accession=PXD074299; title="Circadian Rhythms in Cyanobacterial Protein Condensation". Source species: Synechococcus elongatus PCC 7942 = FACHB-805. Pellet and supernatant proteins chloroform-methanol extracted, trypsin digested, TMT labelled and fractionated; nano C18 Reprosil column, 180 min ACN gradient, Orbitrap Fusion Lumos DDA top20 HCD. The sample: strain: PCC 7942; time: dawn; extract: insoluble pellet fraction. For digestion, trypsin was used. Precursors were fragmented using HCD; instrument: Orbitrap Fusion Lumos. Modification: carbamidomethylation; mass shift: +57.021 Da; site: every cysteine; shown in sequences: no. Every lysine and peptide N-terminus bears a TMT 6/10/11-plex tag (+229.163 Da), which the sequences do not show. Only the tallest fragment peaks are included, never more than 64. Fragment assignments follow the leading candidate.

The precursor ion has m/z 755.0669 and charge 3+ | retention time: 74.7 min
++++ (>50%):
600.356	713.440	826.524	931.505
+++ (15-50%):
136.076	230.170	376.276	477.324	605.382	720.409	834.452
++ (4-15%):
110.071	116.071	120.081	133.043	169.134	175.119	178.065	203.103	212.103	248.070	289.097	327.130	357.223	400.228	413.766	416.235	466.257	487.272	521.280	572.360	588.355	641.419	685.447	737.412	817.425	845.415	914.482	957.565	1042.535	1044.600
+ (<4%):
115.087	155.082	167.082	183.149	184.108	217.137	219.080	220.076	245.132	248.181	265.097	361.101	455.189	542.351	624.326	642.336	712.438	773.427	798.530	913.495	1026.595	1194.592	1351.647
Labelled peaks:
| m/z | ion |
|---|---|
| 376.28 | y_1 |
| 477.32 | y_2 |
| 605.38 | y_3 |
| 720.41 | y_4 |
| 834.45 | y_5 |
| 931.51 | y_6 |
| 466.26 | y_6^2 |
| 416.24 | b_2 |
| 487.27 | b_3 |
| 600.36 | b_4 |
| 713.44 | b_5 |
| 826.52 | b_6 |
| 957.57 | b_7 |
| 1044.60 | b_8 |
| 588.36 | y_3-NH3 |
| 817.43 | y_5-NH3 |
| 913.50 | y_6-H2O |
| 914.48 | y_6-NH3 |
| 1042.54 | y_7-NH3 |
| 521.28 | y_7-H2O^2 |
| 1026.60 | b_8-H2O |
| 572.36 | a_4 |
| 685.45 | a_5 |
| 798.53 | a_6 |
| 184.11 | internal-PN-CO |
| 212.10 | internal-PN |
| 217.14 | internal-IM-CO |
| 219.08 | internal-MS |
| 220.08 | internal-SC-CO |
| 245.13 | internal-IM |
| 248.07 | internal-SC |
| 289.10 | internal-CQ |
| 327.13 | internal-PND |
| 455.19 | internal-QPND |
| 133.04 | imm C(cam) |
| 230.17 | whole tag |
Likeliest peptide: GEALLIMSCQPNDQTK (prob. 0.99)
PTMs: only the fixed ones
Share of listed intensity explained: 78%
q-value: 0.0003
Source protein: Transcriptional regulator, GntR family (Synpcc7942_0090, Q31S47)
Residues: 252-267
Organism: Synechococcus elongatus
Observed mass: 2262.179 Da
Order not fixed by the main ion series: G1-E2, C9-Q10